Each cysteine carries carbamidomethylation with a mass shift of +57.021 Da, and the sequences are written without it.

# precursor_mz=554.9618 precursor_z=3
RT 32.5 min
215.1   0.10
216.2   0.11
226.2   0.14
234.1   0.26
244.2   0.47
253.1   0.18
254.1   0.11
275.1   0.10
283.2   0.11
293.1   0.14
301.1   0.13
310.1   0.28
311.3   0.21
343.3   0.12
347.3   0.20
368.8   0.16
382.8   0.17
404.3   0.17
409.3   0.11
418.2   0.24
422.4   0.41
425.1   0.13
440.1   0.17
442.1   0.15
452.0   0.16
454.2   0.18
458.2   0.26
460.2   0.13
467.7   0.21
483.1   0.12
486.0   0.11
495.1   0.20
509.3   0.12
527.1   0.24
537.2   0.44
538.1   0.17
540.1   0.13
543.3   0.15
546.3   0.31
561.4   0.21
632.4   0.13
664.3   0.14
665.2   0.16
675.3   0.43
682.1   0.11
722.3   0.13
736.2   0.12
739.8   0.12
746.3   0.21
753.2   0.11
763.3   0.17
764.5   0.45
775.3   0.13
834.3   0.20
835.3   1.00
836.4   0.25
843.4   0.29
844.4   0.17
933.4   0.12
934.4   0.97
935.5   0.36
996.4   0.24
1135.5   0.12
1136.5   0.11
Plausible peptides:
1. NADVKYEPANTLLSK (0.99)
PTMs: none | Formula: C73H119N19O25 | Precursor error: +0.7 ppm | Backbone bonds with an ion: 11 of 14 | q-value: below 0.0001 | Organism: Bacillus subtilis | Measured neutral mass: 1661.864 Da
What each peak is:
- 675.3: y6
- 422.4: y8++
- 843.4: y8
- 234.1: y2
- 746.3: y7
- 561.4: y5
- 347.3: y3
- 495.1: b9++
- 844.4: y8 13C
- 543.3: y5-H2O or b10-NH3++
- 460.2: y4
- 632.4: y11++
- 301.1: b3
- 1135.5: y10
- 739.8: y13++
- 682.1: y12++
- 1136.5: y10 13C

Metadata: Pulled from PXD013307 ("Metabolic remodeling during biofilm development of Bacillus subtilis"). Sample source (organism): Bacillus subtilis subsp. subtilis NCIB 3610 = ATCC 6051 = DSM 10. The sample: strain: NCIB 3610; material: pellicle biofilm cells; time: 28 h. Digestion enzyme: trypsin. The fragments were produced by HCD. Fragment masses are of low resolution, good to about 0.5 m/z.